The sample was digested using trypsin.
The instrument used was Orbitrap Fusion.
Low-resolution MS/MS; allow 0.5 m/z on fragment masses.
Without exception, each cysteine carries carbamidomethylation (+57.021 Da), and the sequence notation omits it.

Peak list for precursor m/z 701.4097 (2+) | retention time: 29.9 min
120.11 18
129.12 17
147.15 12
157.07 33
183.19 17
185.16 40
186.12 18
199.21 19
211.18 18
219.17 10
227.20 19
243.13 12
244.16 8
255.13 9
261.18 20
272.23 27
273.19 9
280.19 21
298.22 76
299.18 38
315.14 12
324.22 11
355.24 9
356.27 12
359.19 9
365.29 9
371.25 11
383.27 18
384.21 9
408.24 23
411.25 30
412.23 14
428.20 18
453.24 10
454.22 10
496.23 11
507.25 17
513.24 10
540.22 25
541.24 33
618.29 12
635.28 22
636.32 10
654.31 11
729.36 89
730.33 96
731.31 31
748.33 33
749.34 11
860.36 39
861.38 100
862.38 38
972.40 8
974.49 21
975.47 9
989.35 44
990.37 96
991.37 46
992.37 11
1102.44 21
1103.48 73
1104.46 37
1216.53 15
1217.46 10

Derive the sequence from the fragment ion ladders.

At charge 2+, a precursor m/z of 701.4097 gives a neutral mass of 1400.805 Da.

From the C-terminus, the y series, with water plus one proton (19.018) as its origin:
y1 147.15: +128.13 = K/Q
y2 261.18: +114.03 = N
y3 408.24: +147.06 = F
y4 507.25: +99.01 = V
y5 635.28: +128.03 = K/Q
y6 748.33: +113.05 = L/I
y7 861.38: +113.05 = L/I
y8 974.49: +113.11 = L/I
y9 1103.48: +128.99 = E
Between the last y ion and the whole peptide (MH+): 298.33 = an open gap

The b ladder begins at 1.007 (a proton) and is read from the N-terminus:
b? 428.20: +427.19 = an open gap
b? 541.24: +113.04 = L/I
b? 654.31: +113.07 = L/I

What the steps support is <gap 298.33>ELLL(K/Q)VFN(K/Q); they leave the rest open. L = Leu or Ile.

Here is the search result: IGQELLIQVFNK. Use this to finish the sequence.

IGQ accounts for the 298.33 gap (calc. 298.164).
Its calculated mass is 1400.803 Da, and the precursor gives 1400.805.

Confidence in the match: 0.99
Peak labels:
immonium F 120.11
y1-18 129.12
y1 147.15
y2-18 243.13
y2 261.18
y3 408.24
b4-17 411.25
b4 428.20
y4 507.25
a5 513.24
b5 541.24
y5-17 618.29
y5 635.28
b6 654.31
y6 748.33
y7 861.38
y7+i 862.38
y8 974.49
y8+i 975.47
y9 1103.48
y9+i 1104.46